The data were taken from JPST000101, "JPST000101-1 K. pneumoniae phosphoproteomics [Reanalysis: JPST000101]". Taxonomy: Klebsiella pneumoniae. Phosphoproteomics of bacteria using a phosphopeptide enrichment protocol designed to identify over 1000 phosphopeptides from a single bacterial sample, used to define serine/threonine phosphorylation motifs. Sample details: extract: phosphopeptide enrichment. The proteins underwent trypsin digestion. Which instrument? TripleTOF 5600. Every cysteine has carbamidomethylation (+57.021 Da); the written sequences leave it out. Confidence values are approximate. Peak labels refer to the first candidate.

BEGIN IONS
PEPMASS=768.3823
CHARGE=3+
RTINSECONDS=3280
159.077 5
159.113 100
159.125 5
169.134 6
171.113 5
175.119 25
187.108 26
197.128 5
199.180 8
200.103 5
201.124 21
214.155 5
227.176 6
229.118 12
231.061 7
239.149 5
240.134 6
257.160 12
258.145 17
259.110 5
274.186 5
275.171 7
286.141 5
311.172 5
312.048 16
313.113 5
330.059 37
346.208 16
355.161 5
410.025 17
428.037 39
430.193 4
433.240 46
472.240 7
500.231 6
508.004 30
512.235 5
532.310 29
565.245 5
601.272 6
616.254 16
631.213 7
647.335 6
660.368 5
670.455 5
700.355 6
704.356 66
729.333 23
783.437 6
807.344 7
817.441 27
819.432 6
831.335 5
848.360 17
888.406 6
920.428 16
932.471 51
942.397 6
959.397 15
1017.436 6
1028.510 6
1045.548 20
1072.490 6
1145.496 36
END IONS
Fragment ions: 275.171 is y2+, 346.208 is y3+, 433.240 is y4+, 532.310 is y5+, 647.335 is y6+, 704.356 is y7+, 817.441 is y8+, 932.471 is y9+, 1045.548 is y10+, 187.108 is b2+, 1017.436 is b9+, 1145.496 is b10+, 257.160 is y2-H2O+, 258.145 is y2-NH3+, 512.235 is b5-H2O+, 159.113 is a2+, 159.077 is SA internal, 171.113 is LG internal, 199.180 is IL-CO internal, 200.103 is AQ internal, 201.124 is DI-CO internal, 227.176 is IL internal, 229.118 is DI internal, 231.061 is N[Deamidated]D internal, 286.141 is DLG internal, 472.240 is N[Deamidated]DIK internal
Top candidate: SVN[Deamidated]DIKDDEQILDLGDVSAQK (prob. 90%)
Share of listed intensity explained: 58% | Bonds covered: 12 of 20 | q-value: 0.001 | Residues the ladder does not order: S1-V2, N3-E9, Q20-K21